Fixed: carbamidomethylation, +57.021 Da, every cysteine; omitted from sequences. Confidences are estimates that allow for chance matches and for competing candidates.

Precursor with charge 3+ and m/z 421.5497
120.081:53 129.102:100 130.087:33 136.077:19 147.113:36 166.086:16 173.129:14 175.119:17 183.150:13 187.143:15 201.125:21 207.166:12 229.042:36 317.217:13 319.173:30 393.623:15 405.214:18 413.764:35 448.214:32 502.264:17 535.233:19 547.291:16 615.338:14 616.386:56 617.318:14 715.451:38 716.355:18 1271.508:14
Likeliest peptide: KEFPVDVEGSR - 0.99
Modifications: none | Chemical formula: C55H87N15O19 | Explained intensity: 27% | Bond coverage: 6 of 10 | From protein: Kalirin (KALRN, O60229) | Organism: Homo sapiens | Residues whose order the peaks leave open: K1-F3, V5-D6, G9-S10
Annotation: {"120.08": "imm F", "175.12": "y1+", "319.17": "y3+", "405.21": "b3+", "448.21": "y4+", "502.26": "b4+", "547.29": "y5+", "716.36": "b6+"}

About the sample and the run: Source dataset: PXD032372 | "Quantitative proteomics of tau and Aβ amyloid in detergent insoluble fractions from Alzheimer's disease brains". The sample was obtained from Homo sapiens. Sample details: material: frontal cortex; clinical group: Alzheimer's disease. Digest: trypsin. Spectra were recorded on Orbitrap Eclipse using HCD fragmentation.